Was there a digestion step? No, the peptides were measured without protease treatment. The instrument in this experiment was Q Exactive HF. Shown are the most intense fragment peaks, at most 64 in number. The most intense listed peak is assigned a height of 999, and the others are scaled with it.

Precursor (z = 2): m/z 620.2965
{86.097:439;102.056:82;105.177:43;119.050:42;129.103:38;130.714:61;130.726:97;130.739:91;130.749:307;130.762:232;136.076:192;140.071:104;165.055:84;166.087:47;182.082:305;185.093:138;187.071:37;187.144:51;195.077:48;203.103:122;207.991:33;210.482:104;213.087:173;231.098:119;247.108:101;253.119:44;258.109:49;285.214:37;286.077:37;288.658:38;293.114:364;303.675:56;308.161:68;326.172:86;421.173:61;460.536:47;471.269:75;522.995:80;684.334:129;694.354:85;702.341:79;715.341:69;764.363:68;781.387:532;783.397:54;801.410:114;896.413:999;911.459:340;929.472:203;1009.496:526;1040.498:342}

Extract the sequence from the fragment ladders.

The 2+ precursor at m/z 620.2965 corresponds to a neutral mass of 1238.578 Da.

y ladder (C-terminus first), start = water + proton (19.018):
y1 182.082: +163.064 = Y
y? 694.354: +512.272 = a gap, left open
y? 781.387: +87.033 = S
y? 896.413: +115.026 = D
y? 1009.496: +113.083 = L/I
What remains between the final y ion and the whole peptide (MH+)? 230.09 = perhaps E + T, or M + V (order unknown)

b fragments, read from the N-terminus, starting with one proton (1.007):
b2 231.098: +230.091 = perhaps E + T, or M + V (order unknown)
b? 702.341: +471.243 = a gap, left open
b? 801.410: +99.069 = V
b? 929.472: +128.062 = Q
Gap from the last b ion to MH+ - H2O: 292.10 = perhaps E + Y (order unknown)

From b 702.341, y 694.354 and the neutral mass: 156.10 = R
From b 929.472, y 182.082 and the neutral mass: 129.04 = E

Partial sequence: [gap 230.091]LDSRVQEY. L = Leu or Ile.

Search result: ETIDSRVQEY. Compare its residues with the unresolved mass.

230.091 = ET (calculated 230.090)
The peptide's calculated mass is 1238.578 Da.

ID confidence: 99%
Identified fragments: y7 (896.413), y6 (781.387), y8 (1009.496), imm. L/I (86.097), y2-H2O (293.114), b9-H2O (1040.498), b8-H2O (911.459), y1 (182.082), b8 (929.472), imm. Y (136.076), b2-H2O (213.087), b6-H2O (684.334), a2 (203.103), b2 (231.098), b7 (801.410), b3-H2O (326.172), y5 (694.354), a1 (102.056), b6 (702.341), int. SRVQ (471.269), y6-NH3 (764.363), y3-H2O (421.173), b7-H2O (783.397), int. QE (258.109)